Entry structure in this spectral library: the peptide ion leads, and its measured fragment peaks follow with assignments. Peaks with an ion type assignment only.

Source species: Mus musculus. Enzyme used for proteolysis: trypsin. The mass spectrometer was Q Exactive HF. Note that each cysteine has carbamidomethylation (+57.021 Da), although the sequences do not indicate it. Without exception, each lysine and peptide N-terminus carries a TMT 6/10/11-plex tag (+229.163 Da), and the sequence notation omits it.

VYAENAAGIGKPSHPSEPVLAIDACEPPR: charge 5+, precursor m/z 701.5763
102.056 92 immonium E
110.072 139 immonium H
133.043 139 immonium C(cam)
157.134 137 internal LA-CO
169.134 144 internal PV-CO
175.119 430 y1
185.092 64 internal PS
185.129 84 internal LA
197.129 98 internal PV
227.103 65 internal EP
229.119 96 internal ID
230.171 331 whole tag
255.146 135 y2-NH3
272.172 107 y2
290.081 65 internal CE
296.124 96 internal PSE-H2O
301.244 80 a1
314.135 150 internal PSE
329.239 170 b1
351.214 75 y3-H2O
352.198 297 y3-NH3
369.225 999 y3
411.188 153 internal PSEP
415.287 72 internal GK
492.303 154 b2
498.268 195 y4
563.340 191 b3
585.392 64 internal GIGK
618.681 78 b14+++
658.299 331 y5
680.043 84 b16+++
680.378 122 b16+++ iso1
692.383 264 b4
723.058 329 b17+++
729.336 327 y6
755.409 297 b18+++
766.947 376 b11++
788.431 209 b19+++
806.426 227 b5
844.363 471 y7
858.989 116 b13++
877.463 122 b6
919.013 63 b14-NH3++
927.519 348 b14++
948.498 78 b7
957.448 94 y8
1005.521 171 b8
1028.487 70 y9
1084.084 69 b17++
Match probability: 0.99